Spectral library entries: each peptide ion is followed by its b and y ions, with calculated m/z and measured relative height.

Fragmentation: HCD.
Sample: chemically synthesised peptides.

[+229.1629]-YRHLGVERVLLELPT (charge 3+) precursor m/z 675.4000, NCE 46
- moz 217.118 | rel_int 100.0 | annotation y2+
- moz 620.859 | rel_int 19.0 | annotation b8++
- moz 542.809 | rel_int 18.0 | annotation b7++
- moz 670.393 | rel_int 12.0 | annotation b9++
- moz 783.478 | rel_int 12.0 | annotation b11++
- moz 549.335 | rel_int 11.0 | annotation b2+
- moz 847.999 | rel_int 11.0 | annotation b12++
- moz 393.234 | rel_int 9.0 | annotation b1+
- moz 726.935 | rel_int 9.0 | annotation b10++
- moz 428.753 | rel_int 7.0 | annotation b5++
- moz 120.066 | rel_int 5.0 | annotation y1+
- moz 275.171 | rel_int 5.0 | annotation b2++
- moz 478.287 | rel_int 5.0 | annotation b6++
- moz 1084.610 | rel_int 5.0 | annotation b7+
- moz 669.903 | rel_int 4.0 | annotation y12++
- moz 343.700 | rel_int 3.0 | annotation b3++
- moz 330.202 | rel_int 2.0 | annotation y3+
- moz 686.394 | rel_int 2.0 | annotation b3+

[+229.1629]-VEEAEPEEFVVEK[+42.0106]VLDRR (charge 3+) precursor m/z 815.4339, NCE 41
- moz 787.404 | rel_int 100.0 | annotation b5+
- moz 175.119 | rel_int 58.0 | annotation y1+
- moz 166.114 | rel_int 52.0 | annotation y2++
- moz 331.220 | rel_int 44.0 | annotation y2+
- moz 658.361 | rel_int 37.0 | annotation b4+
- moz 587.324 | rel_int 33.0 | annotation b3+
- moz 458.281 | rel_int 20.0 | annotation b2+
- moz 1142.542 | rel_int 20.0 | annotation b8+
- moz 329.239 | rel_int 19.0 | annotation b1+
- moz 829.449 | rel_int 14.0 | annotation y13++
- moz 1013.499 | rel_int 13.0 | annotation b7+
- moz 414.756 | rel_int 9.0 | annotation y6++
- moz 559.331 | rel_int 9.0 | annotation y4+
- moz 651.880 | rel_int 6.0 | annotation y10++
- moz 1289.610 | rel_int 6.0 | annotation b9+
- moz 716.401 | rel_int 4.0 | annotation y11++
- moz 528.812 | rel_int 3.0 | annotation y8++
- moz 578.346 | rel_int 3.0 | annotation y9++
- moz 446.247 | rel_int 2.0 | annotation y3+
- moz 479.277 | rel_int 2.0 | annotation y7++
- moz 828.505 | rel_int 2.0 | annotation y6+
- moz 884.456 | rel_int 2.0 | annotation b6+
- moz 929.489 | rel_int 2.0 | annotation y15++
- moz 994.010 | rel_int 2.0 | annotation y16++
- moz 1056.616 | rel_int 2.0 | annotation y8+
- moz 1058.531 | rel_int 2.0 | annotation y17++
- moz 1135.591 | rel_int 2.0 | annotation b17++
- moz 1388.678 | rel_int 2.0 | annotation b10+
- moz 280.169 | rel_int 1.0 | annotation y4++
- moz 957.548 | rel_int 1.0 | annotation y7+

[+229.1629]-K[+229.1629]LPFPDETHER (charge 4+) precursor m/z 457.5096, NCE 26
- moz 472.820 | rel_int 100.0 | annotation b4++
- moz 578.860 | rel_int 66.0 | annotation b6++
- moz 350.760 | rel_int 49.0 | annotation b2++
- moz 643.381 | rel_int 39.0 | annotation b7++
- moz 271.638 | rel_int 24.0 | annotation y4++
- moz 441.220 | rel_int 24.0 | annotation y3+
- moz 442.199 | rel_int 23.0 | annotation y7++
- moz 542.268 | rel_int 18.0 | annotation y4+
- moz 786.338 | rel_int 14.0 | annotation y6+
- moz 883.390 | rel_int 14.0 | annotation y7+
- moz 671.311 | rel_int 13.0 | annotation y5+
- moz 221.114 | rel_int 12.0 | annotation y3++
- moz 336.159 | rel_int 12.0 | annotation y5++
- moz 304.162 | rel_int 10.0 | annotation y2+
- moz 693.905 | rel_int 9.0 | annotation b8++
- moz 175.119 | rel_int 6.0 | annotation y1+
- moz 294.218 | rel_int 5.0 | annotation b1++
- moz 399.286 | rel_int 3.0 | annotation b3++
- moz 551.640 | rel_int 3.0 | annotation b10+++
- moz 508.626 | rel_int 2.0 | annotation b9+++
- moz 564.259 | rel_int 2.0 | annotation y9++
- moz 700.512 | rel_int 1.0 | annotation b2+

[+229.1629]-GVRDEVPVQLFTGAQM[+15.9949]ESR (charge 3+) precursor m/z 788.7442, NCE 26
- moz 661.885 | rel_int 100.0 | annotation b10++
- moz 605.343 | rel_int 90.8 | annotation b9++
- moz 735.419 | rel_int 70.4 | annotation b11++
- moz 785.943 | rel_int 43.9 | annotation b12++
- moz 794.346 | rel_int 34.7 | annotation y7+
- moz 895.394 | rel_int 33.7 | annotation y8+
- moz 541.314 | rel_int 26.5 | annotation b8++
- moz 1042.462 | rel_int 23.5 | annotation y9+
- moz 443.253 | rel_int 21.4 | annotation b6++
- moz 262.151 | rel_int 20.4 | annotation y2+
- moz 393.719 | rel_int 19.4 | annotation b5++
- moz 329.198 | rel_int 16.3 | annotation b4++
- moz 814.454 | rel_int 12.2 | annotation b13++
- moz 885.499 | rel_int 11.2 | annotation b6+
- moz 448.201 | rel_int 10.2 | annotation y8++
- moz 849.972 | rel_int 10.2 | annotation b14++
- moz 491.780 | rel_int 9.2 | annotation b7++
- moz 1155.546 | rel_int 8.2 | annotation y10+
- moz 521.735 | rel_int 7.1 | annotation y9++
- moz 737.325 | rel_int 7.1 | annotation y6+
- moz 740.367 | rel_int 7.1 | annotation y13++
- moz 538.229 | rel_int 6.1 | annotation y4+
- moz 1052.041 | rel_int 6.1 | annotation b17++
- moz 1081.620 | rel_int 6.1 | annotation b8+
- moz 175.119 | rel_int 5.1 | annotation y1+
- moz 666.288 | rel_int 5.1 | annotation y5+
- moz 914.002 | rel_int 5.1 | annotation b15++
- moz 1209.679 | rel_int 5.1 | annotation b9+
- moz 1283.605 | rel_int 4.1 | annotation y11+
- moz 391.194 | rel_int 3.1 | annotation y3+
- moz 642.306 | rel_int 3.1 | annotation y11++
- moz 578.277 | rel_int 2.0 | annotation y10++
- moz 987.519 | rel_int 2.0 | annotation b16++
- moz 1322.763 | rel_int 2.0 | annotation b10+
- moz 397.677 | rel_int 1.0 | annotation y7++
- moz 657.388 | rel_int 1.0 | annotation b4+

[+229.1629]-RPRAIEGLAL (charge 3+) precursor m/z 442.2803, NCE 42
- moz 505.309 | rel_int 100.0 | annotation b7++
- moz 132.102 | rel_int 72.0 | annotation y1+
- moz 476.798 | rel_int 50.0 | annotation b6++
- moz 203.139 | rel_int 18.0 | annotation y2+
- moz 561.851 | rel_int 15.0 | annotation b8++
- moz 320.216 | rel_int 9.0 | annotation b3++
- moz 386.271 | rel_int 8.0 | annotation b1+
- moz 355.735 | rel_int 6.0 | annotation b4++
- moz 412.277 | rel_int 5.0 | annotation b5++
- moz 1009.610 | rel_int 4.0 | annotation b7+
- moz 597.369 | rel_int 2.0 | annotation b9++
- moz 939.562 | rel_int 2.0 | annotation y9+
- moz 193.639 | rel_int 1.0 | annotation b1++

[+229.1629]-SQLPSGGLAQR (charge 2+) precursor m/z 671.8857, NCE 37
- moz 785.426 | rel_int 100.0 | annotation y8+
- moz 558.345 | rel_int 63.0 | annotation b3+
- moz 445.261 | rel_int 57.0 | annotation b2+
- moz 175.119 | rel_int 48.0 | annotation y1+
- moz 856.473 | rel_int 35.0 | annotation b7+
- moz 898.510 | rel_int 24.0 | annotation y9+
- moz 317.202 | rel_int 23.0 | annotation b1+
- moz 969.557 | rel_int 21.0 | annotation b8+
- moz 1026.569 | rel_int 18.0 | annotation y10+
- moz 1040.594 | rel_int 18.0 | annotation b9+
- moz 742.430 | rel_int 11.0 | annotation b5+
- moz 799.451 | rel_int 11.0 | annotation b6+
- moz 688.374 | rel_int 7.0 | annotation y7+
- moz 601.342 | rel_int 6.0 | annotation y6+
- moz 303.178 | rel_int 4.0 | annotation y2+
- moz 374.215 | rel_int 3.0 | annotation y3+
- moz 487.299 | rel_int 2.0 | annotation y4+

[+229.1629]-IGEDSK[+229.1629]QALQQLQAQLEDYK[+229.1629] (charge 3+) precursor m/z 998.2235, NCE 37
- moz 539.339 | rel_int 100.0 | annotation y2+
- moz 644.369 | rel_int 81.0 | annotation b8++
- moz 828.970 | rel_int 72.0 | annotation b11++
- moz 764.940 | rel_int 70.0 | annotation b10++
- moz 700.911 | rel_int 42.0 | annotation b9++
- moz 885.512 | rel_int 36.0 | annotation b12++
- moz 949.541 | rel_int 36.0 | annotation b13++
- moz 376.276 | rel_int 35.0 | annotation y1+
- moz 783.409 | rel_int 34.0 | annotation y4+
- moz 608.851 | rel_int 29.0 | annotation b7++
- moz 654.366 | rel_int 29.0 | annotation y3+
- moz 896.493 | rel_int 29.0 | annotation y5+
- moz 1095.588 | rel_int 27.0 | annotation y7+
- moz 343.254 | rel_int 17.0 | annotation b1+
- moz 1024.551 | rel_int 14.0 | annotation y6+
- moz 1223.647 | rel_int 12.0 | annotation y8+
- moz 985.060 | rel_int 10.0 | annotation b14++
- moz 1049.089 | rel_int 10.0 | annotation b15++
- moz 544.821 | rel_int 8.0 | annotation b6++
- moz 1400.815 | rel_int 8.0 | annotation b9+
- moz 529.318 | rel_int 7.0 | annotation b3+
- moz 1175.163 | rel_int 7.0 | annotation y16++
- moz 1216.694 | rel_int 7.0 | annotation b7+
- moz 1336.731 | rel_int 7.0 | annotation y9+
- moz 731.377 | rel_int 5.0 | annotation b5+
- moz 1287.731 | rel_int 5.0 | annotation b8+
- moz 400.276 | rel_int 4.0 | annotation b2+
- moz 1227.666 | rel_int 4.0 | annotation b18++

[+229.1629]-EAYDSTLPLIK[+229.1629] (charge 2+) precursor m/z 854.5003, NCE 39
- moz 699.497 | rel_int 100.0 | annotation y4+
- moz 376.276 | rel_int 79.0 | annotation y1+
- moz 708.340 | rel_int 64.0 | annotation b4+
- moz 359.213 | rel_int 46.0 | annotation b1+
- moz 896.420 | rel_int 46.0 | annotation b6+
- moz 430.250 | rel_int 35.0 | annotation b2+
- moz 1009.504 | rel_int 35.0 | annotation b7+
- moz 489.360 | rel_int 30.0 | annotation y2+
- moz 795.372 | rel_int 21.0 | annotation b5+
- moz 593.313 | rel_int 18.0 | annotation b3+
- moz 1000.660 | rel_int 15.0 | annotation y7+
- moz 812.581 | rel_int 12.0 | annotation y5+
- moz 1219.641 | rel_int 9.0 | annotation b9+
- moz 1106.557 | rel_int 5.0 | annotation b8+
- moz 1115.687 | rel_int 5.0 | annotation y8+
- moz 602.444 | rel_int 4.0 | annotation y3+
- moz 913.628 | rel_int 4.0 | annotation y6+
- moz 1332.725 | rel_int 4.0 | annotation b10+
- moz 1349.788 | rel_int 4.0 | annotation y10+

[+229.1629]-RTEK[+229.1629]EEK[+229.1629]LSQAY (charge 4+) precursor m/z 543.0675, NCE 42
- moz 182.081 | rel_int 100.0 | annotation y1+
- moz 597.031 | rel_int 71.0 | annotation b9+++
- moz 639.717 | rel_int 63.0 | annotation b10+++
- moz 616.362 | rel_int 50.0 | annotation b3+
- moz 530.326 | rel_int 31.0 | annotation b7+++
- moz 568.020 | rel_int 27.0 | annotation b8+++
- moz 253.118 | rel_int 19.0 | annotation y2+
- moz 487.319 | rel_int 17.0 | annotation b2+
- moz 794.985 | rel_int 14.0 | annotation b7++
- moz 411.240 | rel_int 12.0 | annotation b6+++
- moz 551.835 | rel_int 11.0 | annotation b5++
- moz 368.226 | rel_int 10.0 | annotation b5+++
- moz 386.271 | rel_int 10.0 | annotation b1+
- moz 663.396 | rel_int 7.0 | annotation b11+++
- moz 308.684 | rel_int 6.0 | annotation b3++
- moz 895.043 | rel_int 6.0 | annotation b9++
- moz 534.300 | rel_int 5.0 | annotation y7++
- moz 595.333 | rel_int 5.0 | annotation y11+++
- moz 193.639 | rel_int 4.0 | annotation b1++
- moz 1231.705 | rel_int 4.0 | annotation b6+